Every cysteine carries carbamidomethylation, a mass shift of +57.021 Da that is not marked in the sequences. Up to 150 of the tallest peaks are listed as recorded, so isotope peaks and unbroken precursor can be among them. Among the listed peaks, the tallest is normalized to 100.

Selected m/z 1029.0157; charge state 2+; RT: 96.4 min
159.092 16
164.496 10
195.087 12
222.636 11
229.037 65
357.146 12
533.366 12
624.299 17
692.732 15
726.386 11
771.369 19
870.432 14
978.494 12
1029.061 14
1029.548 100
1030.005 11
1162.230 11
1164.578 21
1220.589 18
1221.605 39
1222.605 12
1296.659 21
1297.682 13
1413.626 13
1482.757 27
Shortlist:
- NNQAFSVGQQLVFSFNEK (good, 90%)
Modified residues: none | Theoretical neutral mass: 2056.0014 Da | Share of listed intensity explained: 21% | Bond coverage: 6 of 17 | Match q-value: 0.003 | From protein: Vesicle-fusing ATPase (NSF, P46459) | Position in protein: 126-143 | Cleavage: one end was not made by the enzyme
Fragment ions:
- 357.146: b3
- 624.299: y5
- 771.369: y6
- 870.432: y7
- 1296.659: y11
- 1482.757: y13

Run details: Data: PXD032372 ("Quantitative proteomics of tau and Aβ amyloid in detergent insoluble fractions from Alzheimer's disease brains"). The sample was prepared from Homo sapiens. Conditions of this sample: material: frontal cortex; clinical group: Alzheimer's disease. Proteolysis was carried out with trypsin. Fragmentation by HCD; spectra measured on Orbitrap Eclipse.